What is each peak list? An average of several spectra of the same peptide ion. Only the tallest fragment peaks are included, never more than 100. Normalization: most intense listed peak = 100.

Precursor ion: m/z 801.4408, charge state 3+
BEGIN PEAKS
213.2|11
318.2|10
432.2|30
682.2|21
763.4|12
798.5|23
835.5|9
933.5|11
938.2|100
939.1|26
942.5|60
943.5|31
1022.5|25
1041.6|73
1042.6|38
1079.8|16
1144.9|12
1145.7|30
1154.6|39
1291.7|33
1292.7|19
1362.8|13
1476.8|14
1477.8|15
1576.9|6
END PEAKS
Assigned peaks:
432.2  y4
798.5  y8
942.5  y10
1041.6  y11
1154.6  y12
1291.7  y13
1362.8  y14
682.2  y14 2+
1476.8  y15
938.2  y19 2+
1144.9  y22 2+
1079.8  y21-H2O 2+
1022.5  b9-H2O
1576.9  a15
943.5  y10 13C
1042.6  y11 13C
1292.7  y13 13C
1477.8  y15 13C
Assignment: ILDWADIVNAHIVSGPGIVDGLK
Probability correct: 0.90
Modifications: none
Theoretical neutral mass: 2401.3005 Da
Matched intensity: 84%

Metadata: The sample under study is from Zea mays. The fragments were produced by HCD. Fragment masses are of low resolution, good to about 0.5 m/z.